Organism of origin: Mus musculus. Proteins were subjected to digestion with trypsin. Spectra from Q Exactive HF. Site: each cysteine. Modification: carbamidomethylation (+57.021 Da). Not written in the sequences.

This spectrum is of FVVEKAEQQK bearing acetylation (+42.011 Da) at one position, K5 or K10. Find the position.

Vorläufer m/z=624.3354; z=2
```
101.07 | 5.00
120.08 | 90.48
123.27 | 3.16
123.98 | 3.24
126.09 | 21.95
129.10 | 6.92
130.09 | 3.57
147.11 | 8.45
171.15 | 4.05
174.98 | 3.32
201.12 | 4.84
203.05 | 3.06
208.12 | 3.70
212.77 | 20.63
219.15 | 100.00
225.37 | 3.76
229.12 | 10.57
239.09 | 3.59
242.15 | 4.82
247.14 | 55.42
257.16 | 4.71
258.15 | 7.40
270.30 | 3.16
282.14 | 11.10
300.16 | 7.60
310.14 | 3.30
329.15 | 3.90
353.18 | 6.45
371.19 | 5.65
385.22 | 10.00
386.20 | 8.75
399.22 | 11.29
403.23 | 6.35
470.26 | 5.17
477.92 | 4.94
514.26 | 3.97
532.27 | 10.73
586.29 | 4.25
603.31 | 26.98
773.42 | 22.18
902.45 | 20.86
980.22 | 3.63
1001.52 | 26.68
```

For y1 at 147.11, y4 at 532.27 and y5 at 603.31, K5 gives a match and placement on K10 gives none. The modification is placed on K5, which gives FVVEK[Acetyl]AEQQK.

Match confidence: very high
Fragment assignments:
101.07,imm(Q)
120.08,imm(F)
126.09,imm(K(ac)-17)
129.10,y1-18
130.09,y1-17
147.11,y1
201.12,int. VE-28
219.15,a2
229.12,int. VE
242.15,int. K[Acetyl]A
247.14,b2
257.16,y2-18
258.15,y2-17
282.14,int. EK[Acetyl]-18
300.16,int. EK[Acetyl]
353.18,int. EK[Acetyl]A-18
371.19,int. EK[Acetyl]A
385.22,y3-18
386.20,y3-17
399.22,int. VEK[Acetyl]
403.23,y3
470.26,int. VEK[Acetyl]A
514.26,y4-18
532.27,y4
586.29,y5-17
603.31,y5
773.42,y6
902.45,y7
1001.52,y8